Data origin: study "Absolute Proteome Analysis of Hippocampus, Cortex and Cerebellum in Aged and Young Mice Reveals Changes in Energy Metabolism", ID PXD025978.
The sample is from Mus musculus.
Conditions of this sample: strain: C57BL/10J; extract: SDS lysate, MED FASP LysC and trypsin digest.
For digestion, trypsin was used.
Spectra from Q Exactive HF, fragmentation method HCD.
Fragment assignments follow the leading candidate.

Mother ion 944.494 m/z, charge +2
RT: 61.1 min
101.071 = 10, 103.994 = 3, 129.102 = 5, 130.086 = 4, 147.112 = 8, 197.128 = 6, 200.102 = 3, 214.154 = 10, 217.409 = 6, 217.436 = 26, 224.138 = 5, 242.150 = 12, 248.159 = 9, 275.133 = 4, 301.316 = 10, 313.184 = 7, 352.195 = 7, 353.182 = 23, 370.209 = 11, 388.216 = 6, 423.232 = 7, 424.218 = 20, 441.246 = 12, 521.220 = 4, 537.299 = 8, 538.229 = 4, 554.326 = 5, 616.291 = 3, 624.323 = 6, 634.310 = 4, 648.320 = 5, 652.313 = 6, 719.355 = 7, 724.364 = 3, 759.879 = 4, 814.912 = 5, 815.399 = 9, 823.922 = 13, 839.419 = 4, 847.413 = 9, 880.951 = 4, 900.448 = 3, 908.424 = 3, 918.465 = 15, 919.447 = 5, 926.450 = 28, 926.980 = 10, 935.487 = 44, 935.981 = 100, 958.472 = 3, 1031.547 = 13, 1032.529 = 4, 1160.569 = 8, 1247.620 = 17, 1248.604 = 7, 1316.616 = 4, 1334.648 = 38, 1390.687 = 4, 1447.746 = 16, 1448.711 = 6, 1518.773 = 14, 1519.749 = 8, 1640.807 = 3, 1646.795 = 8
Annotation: 147.112 = y1 +K, 248.159 = y2 +T, 648.320 = y5 +RDE, 719.355 = y6 +A, 847.413 = y7 +Q, 918.465 = y8 +A, 1031.547 = y9 +L, 1160.569 = y10 +E, 1247.620 = y11 +S, 624.323 = y11²⁺, 1334.648 = y12 +S, 1447.746 = y13 +L, 724.364 = y13²⁺, 1518.773 = y14 +A, 759.879 = y14²⁺, 823.922 = y15²⁺ +Q, 242.150 = b2 +QL, 370.209 = b3 +Q, 441.246 = b4 +A, 554.326 = b5 +L, 1640.807 = b15, 129.102 = y1-H2O, 130.086 = y1-NH3, 900.448 = y8-H2O, 814.912 = y15-H2O²⁺, 815.399 = y15-NH3²⁺, 224.138 = b2-H2O, 352.195 = b3-H2O, 353.182 = b3-NH3, 423.232 = b4-H2O, 424.218 = b4-NH3, 537.299 = b5-NH3, 839.419 = b8-H2O, 101.071 = a1, 214.154 = a2, 935.487 = p-H2O²⁺, 935.981 = p-NH3²⁺, 200.102 = internal QA, 313.184 = internal LQA
Match: QLQALSSELAQARDETK - almost certain, 99%
Molecular formula: C78H134N24O30
Theoretical neutral mass: 1886.9698 Da
Intensity explained: 74%
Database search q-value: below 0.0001
From protein: Radixin (Rdx, P26043)
Species: Mus musculus